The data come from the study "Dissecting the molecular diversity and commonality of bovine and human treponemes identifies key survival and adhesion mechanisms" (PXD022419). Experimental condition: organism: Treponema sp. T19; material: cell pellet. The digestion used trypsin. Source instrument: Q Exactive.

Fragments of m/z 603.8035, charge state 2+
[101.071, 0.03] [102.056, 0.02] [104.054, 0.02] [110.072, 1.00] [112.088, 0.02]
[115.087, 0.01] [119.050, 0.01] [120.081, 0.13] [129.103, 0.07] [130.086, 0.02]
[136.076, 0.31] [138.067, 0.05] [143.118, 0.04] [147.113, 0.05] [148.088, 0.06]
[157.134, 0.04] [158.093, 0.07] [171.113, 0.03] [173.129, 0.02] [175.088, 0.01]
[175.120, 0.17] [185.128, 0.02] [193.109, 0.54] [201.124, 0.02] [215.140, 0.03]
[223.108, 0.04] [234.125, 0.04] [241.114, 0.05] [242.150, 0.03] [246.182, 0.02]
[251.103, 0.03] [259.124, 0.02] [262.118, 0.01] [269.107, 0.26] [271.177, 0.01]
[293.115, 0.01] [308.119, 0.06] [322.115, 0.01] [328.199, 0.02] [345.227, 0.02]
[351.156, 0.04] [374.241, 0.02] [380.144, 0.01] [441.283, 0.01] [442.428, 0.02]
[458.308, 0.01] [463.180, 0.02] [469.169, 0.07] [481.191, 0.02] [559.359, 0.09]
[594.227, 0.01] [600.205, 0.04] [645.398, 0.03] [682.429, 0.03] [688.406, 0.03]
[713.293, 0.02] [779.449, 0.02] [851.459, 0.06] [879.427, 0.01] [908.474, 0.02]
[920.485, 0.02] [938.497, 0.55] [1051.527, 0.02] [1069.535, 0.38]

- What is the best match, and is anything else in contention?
  HMSYETLGLR (confident, 99%)

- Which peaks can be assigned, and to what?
  immonium E	102.056
immonium M	104.054
immonium H	110.072
immonium R-NH3	112.088
immonium Y	136.076
internal LG-CO	143.118
y1-NH3	158.093
internal LG	171.113
y1	175.120
internal TL	215.140
internal SY-CO	223.108
a2	241.114
internal SY	251.103
b2	269.107
y2-NH3	271.177
internal YE	293.115
y3-NH3	328.199
y3	345.227
internal SYE	380.144
y4-NH3	441.283
y4	458.308
internal SYET	481.191
y5	559.359
y6	688.406
y7	851.459
y8-H2O	920.485
y8	938.497
y9-H2O	1051.527
y9	1069.535

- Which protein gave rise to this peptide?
  DUF3798 domain-containing protein (FUT82_04205, A0A0B7GZD5, Treponema phagedenis), residues 184 to 193; the same sequence is also encoded elsewhere (other genes: 1).

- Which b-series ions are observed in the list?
  b2.